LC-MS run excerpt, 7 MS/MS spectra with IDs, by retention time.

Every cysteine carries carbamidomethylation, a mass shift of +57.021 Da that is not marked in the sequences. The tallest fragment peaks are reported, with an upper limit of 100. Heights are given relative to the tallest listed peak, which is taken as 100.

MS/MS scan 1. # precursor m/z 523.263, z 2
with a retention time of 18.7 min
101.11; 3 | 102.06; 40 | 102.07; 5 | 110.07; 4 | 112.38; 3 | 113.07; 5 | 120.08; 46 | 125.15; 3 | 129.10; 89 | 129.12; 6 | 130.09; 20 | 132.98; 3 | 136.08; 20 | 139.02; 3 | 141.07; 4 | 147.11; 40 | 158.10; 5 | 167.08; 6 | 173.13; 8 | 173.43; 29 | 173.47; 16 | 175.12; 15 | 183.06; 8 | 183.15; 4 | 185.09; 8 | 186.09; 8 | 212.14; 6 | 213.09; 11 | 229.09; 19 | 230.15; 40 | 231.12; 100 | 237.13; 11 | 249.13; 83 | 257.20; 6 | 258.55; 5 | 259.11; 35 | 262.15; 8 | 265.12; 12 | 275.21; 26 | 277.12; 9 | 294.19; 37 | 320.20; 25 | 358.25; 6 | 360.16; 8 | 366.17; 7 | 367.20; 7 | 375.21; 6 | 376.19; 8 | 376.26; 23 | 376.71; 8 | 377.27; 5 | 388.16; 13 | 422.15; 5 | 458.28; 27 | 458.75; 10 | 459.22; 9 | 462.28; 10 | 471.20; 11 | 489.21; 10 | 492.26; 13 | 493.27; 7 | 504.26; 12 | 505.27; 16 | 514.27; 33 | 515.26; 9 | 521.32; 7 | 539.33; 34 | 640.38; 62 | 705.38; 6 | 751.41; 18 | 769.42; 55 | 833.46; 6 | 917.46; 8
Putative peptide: EFETYTKK, almost certain, 99%
Explained intensity: 59%
Labelled peaks:
101.11 → Imm-K
102.06 → a1
120.08 → Imm-F
129.10 → y1-H2O
130.09 → y1-NH3
136.08 → Imm-Y
147.11 → y1
212.14 → int TK-H2O
230.15 → int TK
237.13 → int TY-CO
249.13 → a2
257.20 → y2-H2O
259.11 → b2-H2O
265.12 → int TY
275.21 → y2
277.12 → b2
358.25 → y3-H2O
366.17 → int TYT
376.26 → y3
388.16 → b3-H2O
458.75 → y7²⁺
489.21 → b4-H2O
514.27 → p-H2O²⁺
521.32 → y4-H2O
539.33 → y4
640.38 → y5
751.41 → y6-H2O
769.42 → y6

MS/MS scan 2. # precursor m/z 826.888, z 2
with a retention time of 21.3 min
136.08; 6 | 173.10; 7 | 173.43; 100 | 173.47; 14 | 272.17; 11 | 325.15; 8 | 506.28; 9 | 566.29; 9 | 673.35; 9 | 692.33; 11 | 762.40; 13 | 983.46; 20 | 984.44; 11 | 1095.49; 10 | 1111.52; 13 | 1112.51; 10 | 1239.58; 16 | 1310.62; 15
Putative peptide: EAAAAQQYQYQEPR, highly likely, 90%
Explained intensity: 34%
Labelled peaks:
136.08 → Imm-Y
272.17 → y2
325.15 → b4-H2O
692.33 → y5
983.46 → y7
1111.52 → y8
1239.58 → y9
1310.62 → y10

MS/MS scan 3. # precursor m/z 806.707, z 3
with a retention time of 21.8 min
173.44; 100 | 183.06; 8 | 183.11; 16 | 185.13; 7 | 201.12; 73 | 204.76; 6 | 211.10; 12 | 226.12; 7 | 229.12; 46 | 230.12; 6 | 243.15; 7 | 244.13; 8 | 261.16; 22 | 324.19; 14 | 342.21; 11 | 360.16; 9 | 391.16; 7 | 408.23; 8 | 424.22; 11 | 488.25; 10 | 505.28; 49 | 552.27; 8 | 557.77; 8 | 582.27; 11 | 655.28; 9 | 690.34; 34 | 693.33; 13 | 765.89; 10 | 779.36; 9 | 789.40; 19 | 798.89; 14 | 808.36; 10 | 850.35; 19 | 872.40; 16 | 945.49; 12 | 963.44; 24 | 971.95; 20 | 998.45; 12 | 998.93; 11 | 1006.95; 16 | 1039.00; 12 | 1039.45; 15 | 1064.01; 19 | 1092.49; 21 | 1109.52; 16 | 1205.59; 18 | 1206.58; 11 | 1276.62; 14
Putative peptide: EVIAM(+15.99)DKDSHALELCHENYK, highly likely, 90%
Explained intensity: 31%
Labelled peaks:
201.12 → a2
211.10 → b2-H2O
229.12 → b2
324.19 → b3-H2O
424.22 → y3
808.36 → y13²⁺
850.35 → y6
872.40 → y14²⁺
963.44 → y7
1092.49 → y8
1276.62 → y10

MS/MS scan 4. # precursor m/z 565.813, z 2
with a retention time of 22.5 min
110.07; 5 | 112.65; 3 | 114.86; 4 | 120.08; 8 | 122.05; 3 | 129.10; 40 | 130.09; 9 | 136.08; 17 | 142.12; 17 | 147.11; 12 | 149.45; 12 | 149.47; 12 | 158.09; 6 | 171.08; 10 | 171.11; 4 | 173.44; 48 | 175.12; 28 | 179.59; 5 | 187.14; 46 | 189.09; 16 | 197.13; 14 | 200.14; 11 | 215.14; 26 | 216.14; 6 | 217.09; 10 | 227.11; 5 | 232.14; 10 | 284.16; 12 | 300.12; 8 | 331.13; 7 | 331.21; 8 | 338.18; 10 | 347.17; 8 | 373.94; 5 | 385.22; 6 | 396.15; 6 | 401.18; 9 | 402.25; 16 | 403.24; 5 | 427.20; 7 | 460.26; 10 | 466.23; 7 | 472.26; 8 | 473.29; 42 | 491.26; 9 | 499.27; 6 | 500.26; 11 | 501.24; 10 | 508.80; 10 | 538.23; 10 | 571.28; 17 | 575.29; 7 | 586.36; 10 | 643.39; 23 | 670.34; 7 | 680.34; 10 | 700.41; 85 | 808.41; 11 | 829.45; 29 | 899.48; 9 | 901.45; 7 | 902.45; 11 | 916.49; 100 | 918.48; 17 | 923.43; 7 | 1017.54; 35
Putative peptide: ITSEGGIAAGVR, almost certain, 99%
Explained intensity: 52%
Labelled peaks:
158.09 → y1-NH3
171.08 → int TS-H2O
175.12 → y1
187.14 → a2
189.09 → int TS
197.13 → b2-H2O
215.14 → b2
284.16 → b3-H2O
331.13 → int SEGG
331.21 → y3
385.22 → y4-NH3
402.25 → y4
473.29 → y5
586.36 → y6
643.39 → y7
700.41 → y8
829.45 → y9
916.49 → y10
1017.54 → y11

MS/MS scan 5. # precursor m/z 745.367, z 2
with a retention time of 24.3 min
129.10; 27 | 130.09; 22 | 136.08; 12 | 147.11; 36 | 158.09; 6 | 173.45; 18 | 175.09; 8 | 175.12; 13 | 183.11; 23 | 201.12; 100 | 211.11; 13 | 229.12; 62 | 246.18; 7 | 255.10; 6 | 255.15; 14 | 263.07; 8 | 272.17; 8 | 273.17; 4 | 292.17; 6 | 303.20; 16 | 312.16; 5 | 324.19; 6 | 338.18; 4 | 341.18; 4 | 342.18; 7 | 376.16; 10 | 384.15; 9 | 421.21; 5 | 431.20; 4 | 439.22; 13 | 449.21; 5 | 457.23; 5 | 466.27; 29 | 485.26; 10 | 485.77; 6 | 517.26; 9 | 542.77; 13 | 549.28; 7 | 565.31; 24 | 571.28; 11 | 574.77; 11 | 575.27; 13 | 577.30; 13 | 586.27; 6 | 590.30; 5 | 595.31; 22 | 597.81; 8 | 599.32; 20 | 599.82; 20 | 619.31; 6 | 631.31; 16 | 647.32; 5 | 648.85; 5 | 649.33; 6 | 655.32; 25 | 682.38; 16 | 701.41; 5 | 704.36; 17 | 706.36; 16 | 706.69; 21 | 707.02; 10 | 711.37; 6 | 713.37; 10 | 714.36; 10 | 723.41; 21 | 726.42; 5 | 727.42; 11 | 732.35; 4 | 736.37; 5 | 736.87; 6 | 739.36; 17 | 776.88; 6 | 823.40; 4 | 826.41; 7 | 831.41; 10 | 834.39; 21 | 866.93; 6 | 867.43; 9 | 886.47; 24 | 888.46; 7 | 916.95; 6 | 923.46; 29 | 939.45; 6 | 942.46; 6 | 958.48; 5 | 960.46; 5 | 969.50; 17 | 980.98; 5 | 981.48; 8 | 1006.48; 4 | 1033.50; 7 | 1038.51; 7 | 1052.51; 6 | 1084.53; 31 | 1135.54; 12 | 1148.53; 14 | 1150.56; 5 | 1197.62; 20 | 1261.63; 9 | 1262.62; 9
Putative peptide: EVLDM(+15.99)YKEYGVK, almost certain, 99%
Explained intensity: 53%
Labelled peaks:
129.10 → y1-H2O
130.09 → y1-NH3
136.08 → Imm-Y
147.11 → y1
201.12 → a2
211.11 → b2-H2O
229.12 → b2
246.18 → y2
303.20 → y3
324.19 → b3-H2O
376.16 → int LDM(+15.99)
421.21 → int YKE
439.22 → b4-H2O
457.23 → b4
466.27 → y4
485.26 → y8-CH4SO²⁺
517.26 → y8²⁺
542.77 → y9-CH4SO²⁺
574.77 → y9²⁺
575.27 → y9²⁺ 13C
577.30 → y5-H2O
595.31 → y5
599.32 → y10-CH4SO²⁺
599.82 → y10-CH4SO²⁺ 13C
631.31 → y10²⁺
713.37 → p-CH4SO²⁺
723.41 → y6
736.37 → p-H2O²⁺
736.87 → p-H2O²⁺ 13C
886.47 → y7
969.50 → y8-CH4SO
1033.50 → y8
1084.53 → y9-CH4SO
1148.53 → y9
1197.62 → y10-CH4SO
1261.63 → y10

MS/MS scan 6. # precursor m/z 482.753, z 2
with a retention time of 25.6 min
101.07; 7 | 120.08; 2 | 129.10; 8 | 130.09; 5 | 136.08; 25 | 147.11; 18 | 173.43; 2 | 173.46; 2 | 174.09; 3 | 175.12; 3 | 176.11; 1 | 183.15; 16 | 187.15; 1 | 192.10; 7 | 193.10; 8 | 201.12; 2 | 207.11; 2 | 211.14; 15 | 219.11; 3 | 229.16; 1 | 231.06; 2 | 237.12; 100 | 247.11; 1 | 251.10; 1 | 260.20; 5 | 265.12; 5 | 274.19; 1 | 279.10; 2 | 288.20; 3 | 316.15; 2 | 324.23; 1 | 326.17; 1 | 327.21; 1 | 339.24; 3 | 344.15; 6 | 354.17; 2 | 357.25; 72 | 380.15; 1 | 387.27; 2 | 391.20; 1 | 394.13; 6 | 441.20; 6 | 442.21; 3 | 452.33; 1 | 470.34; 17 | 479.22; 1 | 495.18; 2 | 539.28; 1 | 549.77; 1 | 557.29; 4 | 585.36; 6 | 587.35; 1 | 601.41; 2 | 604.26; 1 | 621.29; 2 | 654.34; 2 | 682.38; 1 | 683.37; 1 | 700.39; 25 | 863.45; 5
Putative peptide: TYDDIPIK, almost certain, 99%
Explained intensity: 83%
Labelled peaks:
129.10 → y1-H2O
130.09 → y1-NH3
136.08 → Imm-Y
147.11 → y1
183.15 → int IP-CO
211.14 → int IP
231.06 → int DD
237.12 → a2
247.11 → b2-H2O
251.10 → int YD-CO
260.20 → y2
265.12 → b2
279.10 → int YD
324.23 → int IPI
339.24 → y3-H2O
344.15 → int DDI
357.25 → y3
380.15 → b3
394.13 → int YDD
441.20 → int DDIP
452.33 → y4-H2O
470.34 → y4
495.18 → b4
585.36 → y5
682.38 → y6-H2O
683.37 → y6-NH3
700.39 → y6
863.45 → y7

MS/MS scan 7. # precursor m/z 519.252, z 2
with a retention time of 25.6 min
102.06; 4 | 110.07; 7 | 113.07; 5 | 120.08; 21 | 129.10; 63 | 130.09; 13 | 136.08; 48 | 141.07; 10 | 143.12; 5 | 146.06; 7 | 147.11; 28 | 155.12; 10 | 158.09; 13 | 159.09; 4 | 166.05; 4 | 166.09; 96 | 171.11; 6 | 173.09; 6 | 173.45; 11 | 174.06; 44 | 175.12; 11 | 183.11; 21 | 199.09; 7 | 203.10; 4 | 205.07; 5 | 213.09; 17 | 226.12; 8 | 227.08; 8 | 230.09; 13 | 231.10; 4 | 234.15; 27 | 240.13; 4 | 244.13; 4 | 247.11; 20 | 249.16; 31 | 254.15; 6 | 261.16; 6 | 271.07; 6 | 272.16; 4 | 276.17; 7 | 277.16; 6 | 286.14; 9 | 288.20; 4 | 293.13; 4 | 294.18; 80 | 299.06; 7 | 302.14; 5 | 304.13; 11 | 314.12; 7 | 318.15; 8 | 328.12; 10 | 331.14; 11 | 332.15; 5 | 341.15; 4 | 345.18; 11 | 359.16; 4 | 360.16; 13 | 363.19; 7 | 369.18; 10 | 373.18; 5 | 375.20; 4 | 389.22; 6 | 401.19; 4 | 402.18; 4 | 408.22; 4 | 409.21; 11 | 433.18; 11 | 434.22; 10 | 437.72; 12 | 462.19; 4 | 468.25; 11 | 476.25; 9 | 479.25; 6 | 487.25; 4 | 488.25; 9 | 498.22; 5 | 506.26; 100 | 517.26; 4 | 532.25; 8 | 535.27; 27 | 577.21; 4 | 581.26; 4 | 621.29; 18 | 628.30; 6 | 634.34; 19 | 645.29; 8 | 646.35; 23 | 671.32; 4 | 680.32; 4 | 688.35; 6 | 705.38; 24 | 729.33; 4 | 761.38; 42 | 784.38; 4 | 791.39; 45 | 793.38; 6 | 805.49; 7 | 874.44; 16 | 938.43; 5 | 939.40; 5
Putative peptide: VM(+15.99)GIDPDFK, almost certain, 99%
Explained intensity: 40%
Labelled peaks:
120.08 → Imm-F
129.10 → y1-H2O
130.09 → y1-NH3
147.11 → y1
183.11 → b2-CH4SO
240.13 → b3-CH4SO
247.11 → b2
276.17 → y2-H2O
277.16 → y2-NH3
286.14 → int GID
294.18 → y2
302.14 → y5-H2O²⁺
304.13 → b3
318.15 → int M(+15.99)GI
328.12 → int DPD
360.16 → int PDF
409.21 → y3
468.25 → b5-CH4SO
487.25 → p-CH4SO²⁺
488.25 → y4-H2O
506.26 → y4
532.25 → b5
621.29 → y5
791.39 → y7
938.43 → y8

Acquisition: The sample under study is from Fusobacterium nucleatum subsp. nucleatum ATCC 23726. The study maps the RNA landscape of Fusobacterium nucleatum and tests the regulatory sRNA FoxI by proteomics. Total protein or outer membrane fractions were analysed from bacteria carrying an empty vector, a FoxI overexpression plasmid, or a plasmid expressing the mutant FoxI-3C, with a gel region of interest analysed. Recorded for this sample: strain: ATCC 23726. enzyme=trypsin. Mass spectrometer: Orbitrap Fusion. Fragmentation method: HCD.